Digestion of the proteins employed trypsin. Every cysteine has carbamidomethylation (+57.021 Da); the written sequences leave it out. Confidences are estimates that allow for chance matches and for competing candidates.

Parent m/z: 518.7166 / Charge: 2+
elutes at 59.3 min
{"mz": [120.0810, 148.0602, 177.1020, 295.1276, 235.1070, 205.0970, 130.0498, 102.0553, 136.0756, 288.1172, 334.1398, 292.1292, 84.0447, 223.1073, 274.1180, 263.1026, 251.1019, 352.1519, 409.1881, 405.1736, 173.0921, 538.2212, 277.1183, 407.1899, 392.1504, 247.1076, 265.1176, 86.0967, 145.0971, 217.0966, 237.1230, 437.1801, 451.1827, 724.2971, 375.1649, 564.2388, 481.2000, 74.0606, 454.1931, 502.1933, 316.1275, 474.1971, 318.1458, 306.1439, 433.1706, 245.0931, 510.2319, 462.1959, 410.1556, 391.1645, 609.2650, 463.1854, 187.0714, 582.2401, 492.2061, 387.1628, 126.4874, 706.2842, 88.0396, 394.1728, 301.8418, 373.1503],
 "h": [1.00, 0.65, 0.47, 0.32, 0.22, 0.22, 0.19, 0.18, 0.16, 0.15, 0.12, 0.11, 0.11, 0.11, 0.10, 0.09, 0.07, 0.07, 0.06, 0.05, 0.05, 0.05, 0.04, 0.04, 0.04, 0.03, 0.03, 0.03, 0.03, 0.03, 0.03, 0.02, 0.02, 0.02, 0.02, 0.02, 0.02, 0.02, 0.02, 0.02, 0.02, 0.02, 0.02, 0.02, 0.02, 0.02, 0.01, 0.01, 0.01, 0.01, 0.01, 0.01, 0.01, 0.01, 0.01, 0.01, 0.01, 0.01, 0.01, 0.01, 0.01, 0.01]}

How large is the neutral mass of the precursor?
Neutral mass: 1035.419 Da; formula: (m/z − 1.00728) × 2.

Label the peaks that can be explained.
148.0602 [y1 +E], 295.1276 [y2 +F], 410.1556 [y3 +D], 582.2401 [y5 +TA], 205.0970 [b2 +GF], 292.1292 [b3 +S], 130.0498 [y1-H2O], 277.1183 [y2-H2O], 463.1854 [y4-H2O], 274.1180 [b3-H2O], 437.1801 [b4-H2O], 609.2650 [b6-H2O], 724.2971 [b7-H2O], 177.1020 [a2], 145.0971 [TA-CO internal], 173.0921 [TA internal], 187.0714 [AD internal], 217.0966 [FS-H2O internal], 223.1073 [SY-CO internal], 235.1070 [FS internal], 237.1230 [YT-CO internal], 247.1076 [YT-H2O internal], 251.1019 [SY internal], 263.1026 [DF internal], 265.1176 [YT internal], 288.1172 [TAD internal], 334.1398 [ADF internal], 352.1519 [SYT internal], 451.1827 [YTAD internal], 74.0606 [T immonium], 84.0447 [E-H2O immonium], 88.0396 [D immonium], 102.0553 [E immonium], 120.0810 [F immonium], 136.0756 [Y immonium]

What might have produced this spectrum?
GFSYTADFE
Posterior probability: 0.99

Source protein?
Protein kinase C-like (SMACR_04666, A0A8S8ZTD4), residues 1138 to 1146.